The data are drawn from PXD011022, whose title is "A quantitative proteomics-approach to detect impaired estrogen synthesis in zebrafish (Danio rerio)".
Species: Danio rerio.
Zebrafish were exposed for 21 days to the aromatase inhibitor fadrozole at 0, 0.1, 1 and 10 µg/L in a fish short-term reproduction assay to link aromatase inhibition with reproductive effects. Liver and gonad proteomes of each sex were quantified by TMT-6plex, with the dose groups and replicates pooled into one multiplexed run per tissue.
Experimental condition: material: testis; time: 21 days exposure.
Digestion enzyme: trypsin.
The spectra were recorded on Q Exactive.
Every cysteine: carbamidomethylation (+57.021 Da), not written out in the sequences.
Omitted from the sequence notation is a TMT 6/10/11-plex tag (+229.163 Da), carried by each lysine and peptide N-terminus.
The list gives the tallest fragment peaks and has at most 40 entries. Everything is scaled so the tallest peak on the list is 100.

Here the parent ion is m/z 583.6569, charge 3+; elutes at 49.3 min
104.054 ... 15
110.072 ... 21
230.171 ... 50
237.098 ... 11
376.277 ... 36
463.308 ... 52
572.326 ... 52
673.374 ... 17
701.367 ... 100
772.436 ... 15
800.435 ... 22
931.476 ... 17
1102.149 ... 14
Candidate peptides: {"DINEVMNAGLSK": "99%"}
Modifications: only the fixed ones
Elemental formula: C69[13C]8H131N17[15N]2O24S
Error: -3.2 ppm
Source protein: Large ribosomal subunit protein P2 (rplp2a, Q6PBJ9)
Taxon: Danio rerio
Residues the ladder does not order: D1-N3, N7-L10
Fragment ions:
m/z 376.277: y1
m/z 463.308: y2
m/z 572.326: b3
m/z 701.367: b4
m/z 800.435: b5
m/z 931.476: b6
m/z 673.374: a4
m/z 772.436: a5
m/z 104.054: immonium M
m/z 230.171: whole tag